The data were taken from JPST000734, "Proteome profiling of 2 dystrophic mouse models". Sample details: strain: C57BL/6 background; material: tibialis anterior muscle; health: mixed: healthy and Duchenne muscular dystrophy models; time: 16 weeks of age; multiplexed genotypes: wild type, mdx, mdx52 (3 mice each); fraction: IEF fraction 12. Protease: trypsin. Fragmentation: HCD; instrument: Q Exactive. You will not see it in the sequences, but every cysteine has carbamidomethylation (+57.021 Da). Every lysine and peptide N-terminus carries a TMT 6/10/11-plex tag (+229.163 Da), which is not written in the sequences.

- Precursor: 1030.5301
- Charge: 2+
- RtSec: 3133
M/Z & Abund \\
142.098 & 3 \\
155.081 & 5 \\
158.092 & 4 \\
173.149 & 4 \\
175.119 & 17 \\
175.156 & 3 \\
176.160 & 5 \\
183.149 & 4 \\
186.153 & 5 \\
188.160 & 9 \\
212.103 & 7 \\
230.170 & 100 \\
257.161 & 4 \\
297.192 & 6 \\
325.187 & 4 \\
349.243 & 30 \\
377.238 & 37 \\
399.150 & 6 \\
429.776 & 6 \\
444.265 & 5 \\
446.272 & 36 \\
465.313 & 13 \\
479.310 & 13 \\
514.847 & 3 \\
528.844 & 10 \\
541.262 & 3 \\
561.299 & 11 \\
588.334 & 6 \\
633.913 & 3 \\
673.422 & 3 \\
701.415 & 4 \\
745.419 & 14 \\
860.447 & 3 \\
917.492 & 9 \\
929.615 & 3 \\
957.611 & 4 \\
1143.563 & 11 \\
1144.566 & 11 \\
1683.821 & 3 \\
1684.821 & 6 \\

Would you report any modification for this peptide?
None.

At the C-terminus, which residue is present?
Arginine (R).

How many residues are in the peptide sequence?
Number of residues: 18.

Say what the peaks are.
230.17 is intact tag, 377.24 is b1+, 446.27 is y4+, 349.24 is a1+, 175.12 is y1+, 745.42 is y7+, 1144.57 is y11+ iso1, 561.30 is y5+, 1143.56 is y11+, 917.49 is b7+, 212.10 is internal-PGG, 399.15 is internal-PGED, 588.33 is b4+, 1684.82 is y17+ iso1, 155.08 is internal-PG, 701.42 is b5+, 257.16 is y2-NH3+, 158.09 is y1-NH3+, 325.19 is internal-PGGL, 673.42 is a5+, 1683.82 is y17+, 541.26 is internal-PGGLSE, 860.45 is y8+

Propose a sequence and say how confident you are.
{"FPGGLSEPGEDIADTAVR": "99%"}

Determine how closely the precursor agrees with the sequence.
The calculated m/z is 1030.5285, so the error is +1.5 ppm.

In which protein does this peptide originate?
Nucleoside diphosphate-linked moiety X motif 6 (Nudt6, Q8CH40), residues 170 to 187.